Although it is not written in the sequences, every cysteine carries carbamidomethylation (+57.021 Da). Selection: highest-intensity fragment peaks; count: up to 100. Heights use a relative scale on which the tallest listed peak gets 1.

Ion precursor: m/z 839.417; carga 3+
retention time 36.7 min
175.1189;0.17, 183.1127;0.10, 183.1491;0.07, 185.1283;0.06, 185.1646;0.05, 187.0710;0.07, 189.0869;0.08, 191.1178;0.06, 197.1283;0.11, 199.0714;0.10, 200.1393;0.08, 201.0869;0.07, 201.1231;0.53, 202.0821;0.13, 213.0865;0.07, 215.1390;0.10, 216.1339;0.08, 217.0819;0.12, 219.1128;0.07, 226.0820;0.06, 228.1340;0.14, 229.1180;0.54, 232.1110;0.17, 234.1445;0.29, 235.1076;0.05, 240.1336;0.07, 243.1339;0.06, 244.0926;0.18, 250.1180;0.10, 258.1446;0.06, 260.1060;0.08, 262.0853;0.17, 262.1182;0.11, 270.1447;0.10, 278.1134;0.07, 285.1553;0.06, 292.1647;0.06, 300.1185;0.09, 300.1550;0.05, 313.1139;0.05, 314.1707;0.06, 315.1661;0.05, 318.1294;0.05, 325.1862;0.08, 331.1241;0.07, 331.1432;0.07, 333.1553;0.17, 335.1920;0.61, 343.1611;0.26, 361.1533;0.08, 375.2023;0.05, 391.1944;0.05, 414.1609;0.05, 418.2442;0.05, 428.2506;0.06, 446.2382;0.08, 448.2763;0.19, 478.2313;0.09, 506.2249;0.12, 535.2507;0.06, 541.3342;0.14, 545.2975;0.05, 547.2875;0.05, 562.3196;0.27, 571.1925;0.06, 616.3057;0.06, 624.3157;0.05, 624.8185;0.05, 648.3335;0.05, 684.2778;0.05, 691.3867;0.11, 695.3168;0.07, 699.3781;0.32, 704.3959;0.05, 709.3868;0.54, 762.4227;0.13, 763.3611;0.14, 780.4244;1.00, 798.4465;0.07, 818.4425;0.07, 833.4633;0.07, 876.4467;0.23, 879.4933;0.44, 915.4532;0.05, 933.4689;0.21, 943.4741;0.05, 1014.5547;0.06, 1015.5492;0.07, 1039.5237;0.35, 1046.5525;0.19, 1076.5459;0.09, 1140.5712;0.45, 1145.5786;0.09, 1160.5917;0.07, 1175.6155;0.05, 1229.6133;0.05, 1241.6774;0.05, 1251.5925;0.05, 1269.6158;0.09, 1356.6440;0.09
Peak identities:
189.0869 → int TS
191.1178 → int AF-CO
197.1283 → int IT-H2O
199.0714 → int SE-H2O
200.1393 → int LN-CO
201.1231 → a2
202.0821 → int NS
215.1390 → int IT
216.1339 → y2-H2O
217.0819 → int SE
219.1128 → int AF
226.0820 → int EN-H2O
228.1340 → int LN
229.1180 → b2
232.1110 → int CV-CO
234.1445 → y2
240.1336 → int KE-H2O
243.1339 → int EL
244.0926 → int EN
250.1180 → int NY-CO
258.1446 → int KE
260.1060 → int CV
262.0853 → int TC
262.1182 → int FN
278.1134 → int NY
285.1553 → int GLN
292.1647 → int YK
300.1185 → int SET-H2O
300.1550 → int ELG
313.1139 → int NSE-H2O
315.1661 → a3
318.1294 → int SET
331.1241 → int NSE
331.1432 → int CVA
333.1553 → int AFN
335.1920 → y3
343.1611 → b3
361.1533 → int TCV
375.2023 → int FNI
428.2506 → int KELG
446.2382 → int AFNI
448.2763 → y4
478.2313 → a4
506.2249 → b4
535.2507 → int ENYK
545.2975 → y5-NH3
562.3196 → y5
616.3057 → b5-H2O
624.3157 → b11++
624.8185 → b11++ isotope
709.3868 → y6
763.3611 → b6
780.4244 → y7
876.4467 → b7
879.4933 → y8
915.4532 → b8-H2O
933.4689 → b8
1039.5237 → y9
1046.5525 → b9
1140.5712 → y10
1160.5917 → b10
1229.6133 → b11-H2O
1251.5925 → y11-H2O
1269.6158 → y11
1356.6440 → y12
Candidate: VENYKELGLNSETCVAFNITSK
P(correct): 0.99
Backbone bonds with an ion: 18 of 21
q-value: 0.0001
From protein: Phosphoenolpyruvate carboxykinase (ATP) (pckA, C7GDF5)
Position in protein: 170-191
Organism: Roseburia intestinalis
Measured neutral mass: 2515.229 Da

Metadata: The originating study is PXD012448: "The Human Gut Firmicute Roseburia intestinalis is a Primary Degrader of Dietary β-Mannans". The sample analysed here came from Roseburia intestinalis L1-82. The enzyme used for digestion was trypsin. Acquisition details: instrument Q Exactive, fragmentation HCD.